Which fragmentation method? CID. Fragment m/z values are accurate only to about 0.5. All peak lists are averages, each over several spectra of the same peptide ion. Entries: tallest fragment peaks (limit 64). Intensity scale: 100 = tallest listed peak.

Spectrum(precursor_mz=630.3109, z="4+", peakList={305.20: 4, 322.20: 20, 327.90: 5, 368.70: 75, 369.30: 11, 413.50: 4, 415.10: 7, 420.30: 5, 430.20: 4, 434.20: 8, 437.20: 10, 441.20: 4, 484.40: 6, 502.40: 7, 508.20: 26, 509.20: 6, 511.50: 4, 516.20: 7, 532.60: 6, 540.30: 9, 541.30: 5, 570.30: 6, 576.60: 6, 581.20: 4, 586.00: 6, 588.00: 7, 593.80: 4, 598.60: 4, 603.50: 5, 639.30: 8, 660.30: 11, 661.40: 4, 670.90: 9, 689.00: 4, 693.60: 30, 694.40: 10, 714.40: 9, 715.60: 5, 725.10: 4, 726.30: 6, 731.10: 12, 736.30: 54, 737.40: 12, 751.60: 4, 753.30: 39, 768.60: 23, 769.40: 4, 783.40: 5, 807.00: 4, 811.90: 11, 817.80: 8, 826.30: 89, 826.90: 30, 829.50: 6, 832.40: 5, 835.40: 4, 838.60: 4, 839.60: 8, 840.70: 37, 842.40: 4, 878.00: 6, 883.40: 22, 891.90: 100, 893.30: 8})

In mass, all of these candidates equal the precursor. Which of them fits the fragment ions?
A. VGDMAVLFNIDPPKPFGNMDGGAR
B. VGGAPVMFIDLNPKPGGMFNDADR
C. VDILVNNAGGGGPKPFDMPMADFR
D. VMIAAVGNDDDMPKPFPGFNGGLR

C, namely VDILVNNAGGGGPKPFDMPMADFR. Matches among the b and y ions: 2 for A, 10 for B, 24 for C and 6 for D.

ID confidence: 0.99
Peak labels: y2 +FR at 322.20; y3 +D at 437.20; y4 +A at 508.20; y5 +M at 639.30; y6 +P at 736.30; y6(2+) at 368.70; y7(2+) +M at 434.20; y12(2+) at 726.30; y14(2+) +GG at 783.40; y15(2+) +G at 811.90; y16(2+) +G at 840.70; y19(3+) +NNA at 660.30; y20(3+) +V at 693.60; y21(3+) +L at 731.10; b4 at 441.20; b5 +V at 540.30; b17(2+) at 826.30; b18(2+) +M at 891.90; b18-NH3(2+) or b18-H2O(2+) at 883.40; y4 M+1 at 509.20; y6 M+1 at 737.40